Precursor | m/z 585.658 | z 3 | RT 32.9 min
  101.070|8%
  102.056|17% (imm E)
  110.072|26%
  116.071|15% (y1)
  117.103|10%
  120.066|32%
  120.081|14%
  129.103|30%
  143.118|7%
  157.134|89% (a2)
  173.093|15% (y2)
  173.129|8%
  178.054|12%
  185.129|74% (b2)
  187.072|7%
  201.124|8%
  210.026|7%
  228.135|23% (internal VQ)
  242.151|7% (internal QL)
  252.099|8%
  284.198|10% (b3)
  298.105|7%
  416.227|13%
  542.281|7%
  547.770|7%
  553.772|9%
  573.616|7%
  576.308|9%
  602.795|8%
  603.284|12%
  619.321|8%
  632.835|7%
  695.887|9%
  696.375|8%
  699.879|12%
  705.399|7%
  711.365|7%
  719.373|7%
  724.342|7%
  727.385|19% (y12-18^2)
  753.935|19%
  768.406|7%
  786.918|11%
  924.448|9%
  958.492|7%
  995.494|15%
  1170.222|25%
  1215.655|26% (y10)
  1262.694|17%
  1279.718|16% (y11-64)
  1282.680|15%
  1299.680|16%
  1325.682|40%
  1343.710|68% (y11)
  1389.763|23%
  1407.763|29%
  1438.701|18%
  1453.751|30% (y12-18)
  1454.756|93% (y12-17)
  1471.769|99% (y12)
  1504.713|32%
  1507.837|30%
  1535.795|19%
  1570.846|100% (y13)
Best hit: ALVQQM[Oxidation]EQLRQKLGP
Certainty: good, 90%
PTMs: oxidation on M6
Molecular formula: C75H131N23O23S
Monoisotopic mass: 1753.9509 Da
Bond coverage: 6 of 14
Species: Homo sapiens
Neutral mass: 1753.952 Da
Order not fixed by the main ion series: A1-L2, M6-L13

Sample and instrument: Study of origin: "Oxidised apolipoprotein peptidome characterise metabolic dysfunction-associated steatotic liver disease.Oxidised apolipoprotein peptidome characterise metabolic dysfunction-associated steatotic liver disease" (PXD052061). Source species: Homo sapiens. Recorded for this sample: material: serum. Protease treatment was omitted before the peptides were measured. MS instrument: Q Exactive.